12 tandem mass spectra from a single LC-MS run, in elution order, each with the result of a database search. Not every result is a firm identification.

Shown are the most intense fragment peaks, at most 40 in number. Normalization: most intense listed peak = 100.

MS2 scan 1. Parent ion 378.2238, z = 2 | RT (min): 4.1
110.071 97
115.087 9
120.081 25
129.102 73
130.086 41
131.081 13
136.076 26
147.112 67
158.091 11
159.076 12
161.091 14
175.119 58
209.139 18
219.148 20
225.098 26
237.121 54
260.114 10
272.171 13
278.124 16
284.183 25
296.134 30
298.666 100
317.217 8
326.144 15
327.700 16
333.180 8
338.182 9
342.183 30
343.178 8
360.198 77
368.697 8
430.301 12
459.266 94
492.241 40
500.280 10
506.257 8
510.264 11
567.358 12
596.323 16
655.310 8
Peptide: TSHIAVK - 0.99
Mods: none; Monoisotopic mass: 754.4337 Da; Precursor error: -0.9 ppm; Cleavage: one end was not made by the enzyme
Annotated peaks: {"immonium H": 110.071, "y1-18": 129.102, "y1": 147.112, "y1-17": 130.086, "y5^2": 284.183, "y6^2": 327.700, "b3": 326.144, "a2": 161.091, "y4": 430.301, "y5": 567.358, "b5": 510.264, "int. SHI": 338.182, "y3": 317.217}

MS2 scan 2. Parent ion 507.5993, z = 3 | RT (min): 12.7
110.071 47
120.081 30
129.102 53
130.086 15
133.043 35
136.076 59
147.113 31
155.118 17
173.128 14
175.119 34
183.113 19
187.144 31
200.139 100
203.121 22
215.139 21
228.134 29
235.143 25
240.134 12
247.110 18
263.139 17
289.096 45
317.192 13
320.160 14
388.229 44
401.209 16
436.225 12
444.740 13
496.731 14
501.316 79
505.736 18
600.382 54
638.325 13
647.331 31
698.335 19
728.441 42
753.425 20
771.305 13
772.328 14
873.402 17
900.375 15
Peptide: NIGLIHTSNGEHTK - 0.80
Annotated peaks: {"a2": 200.139, "y1-18": 129.102, "immonium H": 110.071, "y12^2": 647.331, "y1": 147.113, "b2": 228.134, "y9^2": 505.736, "y8": 873.402, "y1-17": 130.086, "y9-18^2": 496.731, "y12-18^2": 638.325}

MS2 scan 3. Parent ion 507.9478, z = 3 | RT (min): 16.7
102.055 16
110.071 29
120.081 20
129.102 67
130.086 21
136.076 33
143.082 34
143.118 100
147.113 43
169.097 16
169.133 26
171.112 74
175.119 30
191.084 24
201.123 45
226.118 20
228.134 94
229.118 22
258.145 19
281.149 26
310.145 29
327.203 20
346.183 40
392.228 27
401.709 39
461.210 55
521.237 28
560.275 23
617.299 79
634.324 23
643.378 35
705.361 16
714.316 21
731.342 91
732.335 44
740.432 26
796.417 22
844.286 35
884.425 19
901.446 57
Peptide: PVDKPDVQPQLGTK - 0.60
Annotated peaks: {"y1-18": 129.102, "y4-17^2": 201.123, "y1": 147.113, "y6": 643.378, "a2": 169.133, "b6-18": 634.324, "y1-17": 130.086}

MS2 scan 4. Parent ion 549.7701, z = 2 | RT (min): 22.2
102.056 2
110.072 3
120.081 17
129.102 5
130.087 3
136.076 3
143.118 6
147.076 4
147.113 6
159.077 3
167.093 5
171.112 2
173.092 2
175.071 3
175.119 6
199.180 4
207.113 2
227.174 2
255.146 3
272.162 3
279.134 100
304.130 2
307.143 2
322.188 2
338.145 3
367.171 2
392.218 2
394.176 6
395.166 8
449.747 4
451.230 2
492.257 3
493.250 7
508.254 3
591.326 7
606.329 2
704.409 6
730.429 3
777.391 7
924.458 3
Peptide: SSFGNIVSC(+57.02)K - 0.90
Mods: carbamidomethylation on C9; Monoisotopic mass: 1097.5175 Da; Precursor error: +7.4 ppm; Cleavage: one end was not made by the enzyme
Annotated peaks: {"immonium F": 120.081, "y7": 777.391, "y3": 394.176, "y1": 147.113, "y1-18": 129.102, "a2": 147.076, "y8": 924.458, "y1-17": 130.087, "b2": 175.071, "y2": 307.143, "y5": 606.329, "b3-18": 304.130}

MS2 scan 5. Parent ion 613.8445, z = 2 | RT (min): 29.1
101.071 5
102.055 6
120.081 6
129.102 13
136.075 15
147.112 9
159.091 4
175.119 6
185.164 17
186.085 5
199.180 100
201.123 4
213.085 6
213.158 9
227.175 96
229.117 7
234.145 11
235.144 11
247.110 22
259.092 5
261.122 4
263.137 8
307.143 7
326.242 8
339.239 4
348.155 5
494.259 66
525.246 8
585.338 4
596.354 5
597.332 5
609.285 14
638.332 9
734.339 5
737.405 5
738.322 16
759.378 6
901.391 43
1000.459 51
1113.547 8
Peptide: LDLDGKPIKPM - 0.40
Annotated peaks: {"y2": 247.110, "b2": 229.117, "y5": 585.338, "a2": 201.123}

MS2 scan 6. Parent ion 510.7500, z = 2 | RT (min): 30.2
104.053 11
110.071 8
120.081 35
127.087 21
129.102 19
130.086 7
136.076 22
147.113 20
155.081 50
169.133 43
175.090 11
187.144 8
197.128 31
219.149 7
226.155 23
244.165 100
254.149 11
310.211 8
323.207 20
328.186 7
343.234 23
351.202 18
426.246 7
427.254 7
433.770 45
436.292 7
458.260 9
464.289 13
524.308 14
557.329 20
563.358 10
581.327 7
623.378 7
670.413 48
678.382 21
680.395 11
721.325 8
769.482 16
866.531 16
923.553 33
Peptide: MAYITMYK - 0.40; or EMWTEVPK at M+1 - 0.20
More than one peptide fits the precursor and some of the fragments.
Annotated peaks for the first candidate: {"immonium Y": 136.076, "y1": 147.113, "y1-18": 129.102, "a2": 175.090, "immonium M": 104.053, "y1-17": 130.086}

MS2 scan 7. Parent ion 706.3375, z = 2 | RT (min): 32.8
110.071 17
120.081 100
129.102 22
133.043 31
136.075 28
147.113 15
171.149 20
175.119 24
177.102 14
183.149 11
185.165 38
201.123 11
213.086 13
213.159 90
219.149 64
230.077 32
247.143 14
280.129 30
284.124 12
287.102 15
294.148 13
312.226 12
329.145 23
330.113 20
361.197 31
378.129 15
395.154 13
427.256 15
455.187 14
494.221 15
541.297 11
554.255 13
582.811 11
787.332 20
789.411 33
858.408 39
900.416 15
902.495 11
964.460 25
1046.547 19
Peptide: GFC(+57.02)GSIGEVTEVR at M+1 - 0.75
Annotated peaks: {"immonium F": 120.081, "y7": 789.411, "immonium C(cam)": 133.043, "y1": 175.119, "y10": 1046.547, "a2": 177.102, "y8": 902.495}

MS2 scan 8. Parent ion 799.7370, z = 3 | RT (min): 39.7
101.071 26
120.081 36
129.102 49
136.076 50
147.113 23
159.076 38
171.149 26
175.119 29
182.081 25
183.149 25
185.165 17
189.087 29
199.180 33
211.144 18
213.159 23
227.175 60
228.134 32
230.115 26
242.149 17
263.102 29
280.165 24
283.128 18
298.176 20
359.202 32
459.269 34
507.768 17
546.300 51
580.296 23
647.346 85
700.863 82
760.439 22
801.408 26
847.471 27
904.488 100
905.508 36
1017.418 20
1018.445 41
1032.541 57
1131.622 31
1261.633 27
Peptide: SAASETTFSSPTVVQGSLTSGNLR - 0.90
Mods: none; Monoisotopic mass: 2396.1819 Da; Precursor error: +3.0 ppm; Cleavage: one end was not made by the enzyme
Annotated peaks: {"y9": 904.488, "y6": 647.346, "y10": 1032.541, "y5": 546.300, "b2": 159.076, "immonium F": 120.081, "y4": 459.269, "y11": 1131.622, "y1": 175.119, "y8": 847.471, "b3": 230.115, "immonium Q": 101.071, "int. PTV-18": 280.165, "y7": 760.439, "int. PTV": 298.176, "y10-18^2": 507.768}

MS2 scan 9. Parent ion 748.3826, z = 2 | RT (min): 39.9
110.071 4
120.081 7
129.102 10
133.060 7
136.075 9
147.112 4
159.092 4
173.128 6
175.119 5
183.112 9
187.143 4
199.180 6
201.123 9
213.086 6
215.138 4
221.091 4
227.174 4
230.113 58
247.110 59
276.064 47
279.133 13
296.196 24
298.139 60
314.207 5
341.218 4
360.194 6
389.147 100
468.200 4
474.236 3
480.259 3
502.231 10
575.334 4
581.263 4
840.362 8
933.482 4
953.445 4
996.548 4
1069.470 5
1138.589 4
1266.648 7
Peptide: VTLLGDSIHAMQPN - 0.90
Mods: none; Monoisotopic mass: 1494.7501 Da; Precursor error: +0.4 ppm; Cleavage: one end was not made by the enzyme
Annotated peaks: {"y2": 230.113, "b3-18": 296.196, "b2": 201.123, "b2-18": 183.112, "y1": 133.060, "b12": 1266.648, "a2": 173.128, "y2-17": 213.086, "b3": 314.207, "y10": 1069.470, "immonium H": 110.071, "int. HAMQ": 468.200, "b11": 1138.589}

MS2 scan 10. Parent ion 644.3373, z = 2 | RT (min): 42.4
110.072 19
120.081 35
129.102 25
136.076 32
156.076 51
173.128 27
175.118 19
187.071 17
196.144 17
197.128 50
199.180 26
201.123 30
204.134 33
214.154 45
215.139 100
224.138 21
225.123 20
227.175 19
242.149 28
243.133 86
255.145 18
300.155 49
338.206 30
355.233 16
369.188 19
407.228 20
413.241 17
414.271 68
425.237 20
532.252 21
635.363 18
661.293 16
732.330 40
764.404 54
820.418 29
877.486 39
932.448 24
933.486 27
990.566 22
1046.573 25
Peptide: ELLSLAEYNVH - 0.90
Mods: none; Monoisotopic mass: 1286.6507 Da; Precursor error: +7.3 ppm; Cleavage: one end was not made by the enzyme
Annotated peaks: {"a2": 215.139, "b2": 243.133, "y1": 156.076, "y6": 732.330, "immonium Y": 136.076, "b3-18": 338.206, "y8": 932.448, "y4": 532.252, "b2-18": 225.123, "b4-18": 425.237, "immonium H": 110.072, "y3": 369.188, "y2": 255.145, "y5": 661.293}

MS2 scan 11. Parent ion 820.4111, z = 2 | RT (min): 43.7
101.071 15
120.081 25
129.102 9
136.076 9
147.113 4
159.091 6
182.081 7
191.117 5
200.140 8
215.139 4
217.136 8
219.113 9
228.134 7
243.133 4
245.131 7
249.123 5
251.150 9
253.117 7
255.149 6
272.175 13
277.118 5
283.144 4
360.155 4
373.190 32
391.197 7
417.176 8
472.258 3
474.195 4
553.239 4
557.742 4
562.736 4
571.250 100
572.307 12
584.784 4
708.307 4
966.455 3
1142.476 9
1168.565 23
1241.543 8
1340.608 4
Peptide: MLQVPGATSYMGSIGK - 0.70
Annotated peaks: {"b3": 373.190, "y12": 1168.565, "immonium Q": 101.071, "immonium Y": 136.076, "y1-18": 129.102, "a2": 217.136, "b2": 245.131, "y1": 147.113, "y12^2": 584.784, "b4": 472.258}

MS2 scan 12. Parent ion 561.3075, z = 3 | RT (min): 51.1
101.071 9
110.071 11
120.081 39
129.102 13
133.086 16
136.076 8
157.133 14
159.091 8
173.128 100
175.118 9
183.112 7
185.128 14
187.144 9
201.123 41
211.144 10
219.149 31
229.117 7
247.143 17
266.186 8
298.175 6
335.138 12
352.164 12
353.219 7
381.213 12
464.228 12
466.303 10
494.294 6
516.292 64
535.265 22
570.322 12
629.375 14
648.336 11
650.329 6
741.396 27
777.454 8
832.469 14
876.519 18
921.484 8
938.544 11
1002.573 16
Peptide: no confident match

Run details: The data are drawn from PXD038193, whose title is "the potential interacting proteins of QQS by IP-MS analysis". Species: Arabidopsis thaliana. Sample conditions: material: anthers; time: flower stage 12-15; genotype: QQS overexpression (35S:QQS-Flag); extract: anti-FLAG immunoprecipitation. The protease here was trypsin. Peptides were fragmented with HCD and the spectra were recorded on LTQ.